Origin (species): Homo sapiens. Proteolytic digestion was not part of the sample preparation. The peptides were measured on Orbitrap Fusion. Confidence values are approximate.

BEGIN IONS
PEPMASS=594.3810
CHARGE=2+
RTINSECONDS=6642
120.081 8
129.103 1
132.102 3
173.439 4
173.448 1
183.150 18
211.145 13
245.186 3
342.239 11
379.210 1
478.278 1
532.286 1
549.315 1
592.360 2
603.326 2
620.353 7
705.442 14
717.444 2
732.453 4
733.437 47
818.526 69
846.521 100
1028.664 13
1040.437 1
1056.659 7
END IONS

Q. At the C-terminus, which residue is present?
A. The residue is leucine or isoleucine (L/I).

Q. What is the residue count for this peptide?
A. A total of 11 residues.

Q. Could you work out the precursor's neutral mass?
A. Mass (neutral) 1186.747 Da, computed as (m/z − 1.00728) × 2.

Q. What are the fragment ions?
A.
y1 132.102
internal IP-CO 183.150
internal IP 211.145
y2 245.186
y3 342.239
b4 478.278
b5-NH3 532.286
b5 549.315
a6 592.360
b6-NH3 603.326
b6 620.353
a7 705.442
b7 733.437
a8 818.526
b8 846.521
a10 1028.664
b10 1056.659

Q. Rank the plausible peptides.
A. [-17.0265]-QIPRAALLPLL
Estimated confidence: confident, 99%

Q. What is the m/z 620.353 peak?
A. At m/z 620.353 the ion is b6, which denotes the first 6 residues (QIPRAA), charge 1+.

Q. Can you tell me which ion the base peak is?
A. The peak at m/z 846.521 belongs to b8, i.e. the first 8 residues (QIPRAALL), charge 1+.

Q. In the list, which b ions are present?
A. b4, b5, b6, b7, b8 and b10.